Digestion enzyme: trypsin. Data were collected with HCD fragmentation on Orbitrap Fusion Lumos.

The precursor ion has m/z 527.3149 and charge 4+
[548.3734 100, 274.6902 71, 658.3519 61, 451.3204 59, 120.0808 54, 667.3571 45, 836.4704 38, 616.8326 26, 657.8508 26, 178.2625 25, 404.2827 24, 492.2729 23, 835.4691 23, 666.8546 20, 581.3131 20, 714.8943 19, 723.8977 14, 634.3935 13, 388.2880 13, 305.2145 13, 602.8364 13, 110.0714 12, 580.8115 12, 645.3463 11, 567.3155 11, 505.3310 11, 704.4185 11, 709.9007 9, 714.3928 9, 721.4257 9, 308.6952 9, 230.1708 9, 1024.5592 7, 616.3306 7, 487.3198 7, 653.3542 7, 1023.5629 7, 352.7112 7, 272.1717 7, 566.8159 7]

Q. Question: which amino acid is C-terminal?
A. K (lysine).

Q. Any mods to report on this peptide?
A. Yes. On the peptide: a TMTpro tag on K3 and a TMTpro tag on K13.

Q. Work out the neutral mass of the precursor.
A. Result 2105.230 Da; calc: (m/z − 1.00728) × 4.

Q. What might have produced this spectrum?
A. FGK(+304.21)EWAHATIIPK(+304.21) (near certain)

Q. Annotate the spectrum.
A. 110.0714 -> H immonium, 120.0808 -> F immonium, 274.6902 -> y2^2+, 305.2145 -> whole tag, 451.3204 -> y1, 548.3734 -> y2, 580.8115 -> b7^2+, 616.3306 -> b8^2+, 657.8508 -> b9-18^2+, 666.8546 -> b9^2+, 714.3928 -> b10-18^2+, 1023.5629 -> b6, 1024.5592 -> b6 13C